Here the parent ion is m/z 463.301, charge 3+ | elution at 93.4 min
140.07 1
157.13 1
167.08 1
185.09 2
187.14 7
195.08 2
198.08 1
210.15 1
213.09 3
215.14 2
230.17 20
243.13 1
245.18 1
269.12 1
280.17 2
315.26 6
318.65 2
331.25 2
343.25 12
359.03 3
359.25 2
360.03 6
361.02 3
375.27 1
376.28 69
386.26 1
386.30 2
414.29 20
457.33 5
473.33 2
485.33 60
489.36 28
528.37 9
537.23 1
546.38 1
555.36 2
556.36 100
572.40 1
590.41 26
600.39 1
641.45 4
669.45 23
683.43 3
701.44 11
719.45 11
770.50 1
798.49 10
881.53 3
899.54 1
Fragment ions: 556.36 = b4; 376.28 = y1; 485.33 = b3; 489.36 = y2; 590.41 = y3; 669.45 = b5; 414.29 = b2; 230.17 = tag ion; 343.25 = b1; 719.45 = y4; 701.44 = y4-H2O; 798.49 = b6; 528.37 = a4; 187.14 = int TL-CO; 315.26 = a1; 457.33 = a3; 641.45 = a5; 881.53 = b7-H2O; 215.14 = int TL; 386.30 = a2; 359.25 = y1-NH3; 572.40 = y3-H2O; 243.13 = int IE; 245.18 = y2++; 770.50 = a6; 899.54 = b7
Suggested sequence: [+229.1629]-IAAAIETLK[+229.1629] (near certain)
Bond coverage: 8 of 8; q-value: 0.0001; Neutral mass: 1386.881 Da; Order taken from the database: none

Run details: Sample species: Drosophila melanogaster. Conditions of this sample: run type: fraction series; strain: w1118; material: thorax (skeletal muscle), male; mixed conditions: age 1 week and 8 weeks; fraction: 6. Digestion was done with trypsin. Instrument: Orbitrap Fusion; fragmentation: HCD.